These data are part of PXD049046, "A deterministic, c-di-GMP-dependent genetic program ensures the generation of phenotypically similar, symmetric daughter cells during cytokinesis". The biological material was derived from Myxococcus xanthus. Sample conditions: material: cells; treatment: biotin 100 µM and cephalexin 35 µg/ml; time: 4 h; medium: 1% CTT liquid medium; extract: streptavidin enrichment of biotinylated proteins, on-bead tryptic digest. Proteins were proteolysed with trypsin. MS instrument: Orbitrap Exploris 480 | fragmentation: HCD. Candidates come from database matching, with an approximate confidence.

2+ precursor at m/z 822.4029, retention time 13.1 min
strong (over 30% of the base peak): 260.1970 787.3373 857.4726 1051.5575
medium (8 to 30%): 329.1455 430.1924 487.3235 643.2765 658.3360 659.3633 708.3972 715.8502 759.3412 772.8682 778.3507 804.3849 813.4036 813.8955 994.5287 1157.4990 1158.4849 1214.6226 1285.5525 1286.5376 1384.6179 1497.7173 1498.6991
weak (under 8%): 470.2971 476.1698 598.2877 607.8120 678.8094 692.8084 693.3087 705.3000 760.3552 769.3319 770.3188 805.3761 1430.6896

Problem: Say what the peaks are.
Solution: 857.4726 -> y8, 787.3373 -> b7, 260.1970 -> y2, 1051.5575 -> y10, 759.3412 -> a7, 813.8955 -> precursor-NH3++, 1384.6179 -> b13, 1285.5525 -> b12, 658.3360 -> y12++, 772.8682 -> y14++, 643.2765 -> b12++, 487.3235 -> y4, 813.4036 -> precursor-H2O++, 1497.7173 -> b14, 994.5287 -> y9, 715.8502 -> y13++, 1214.6226 -> y11, 1157.4990 -> b11, 329.1455 -> b3, 659.3633 -> y6, 430.1924 -> b4, 607.8120 -> y11++, 693.3087 -> b13++ isotope, 770.3188 -> b7-NH3, 692.8084 -> b13++, 470.2971 -> y4-NH3, 769.3319 -> b7-H2O, 598.2877 -> internal PTGDQV, 1430.6896 -> y13

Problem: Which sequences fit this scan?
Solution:
  VNDTYGHPTGDQVLK 0.99